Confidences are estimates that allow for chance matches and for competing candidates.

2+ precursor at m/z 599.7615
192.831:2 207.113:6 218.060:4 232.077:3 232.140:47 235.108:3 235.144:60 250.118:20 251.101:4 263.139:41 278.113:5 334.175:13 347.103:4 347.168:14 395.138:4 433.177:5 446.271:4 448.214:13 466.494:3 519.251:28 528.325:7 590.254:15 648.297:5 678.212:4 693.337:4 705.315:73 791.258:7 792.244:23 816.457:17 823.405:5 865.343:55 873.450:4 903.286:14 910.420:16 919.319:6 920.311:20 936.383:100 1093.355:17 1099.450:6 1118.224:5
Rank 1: VYAC(cam)GEATN(deam)GR
How sure: very strong
Mods: carbamidomethylation on C4 and deamidation on N9
Formula: C48H75N15O19S
Monoisotopic mass: 1197.5084 Da
Precursor mass error: +0.0 ppm
Intensity explained: 70%
Cleavages seen: 9 of 10
Taxon: Homo sapiens
Neutral mass: 1197.508 Da
Ions assigned: 232.14: y2; 347.17: y3; 448.21: y4; 519.25: y5; 648.30: y6; 705.32: y7; 865.34: y8; 433.18: y8^2; 936.38: y9; 1099.45: y10; 263.14: b2; 334.18: b3; 235.14: a2; 207.11: YA-CO internal; 218.06: C(cam)G internal; 232.08: AC(cam) internal; 235.11: YA internal; 347.10: C(cam)GE internal; 395.14: YAC(cam) internal

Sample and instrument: The sample was taken from Homo sapiens. Digested with trypsin. MS2 fragmentation method: HCD.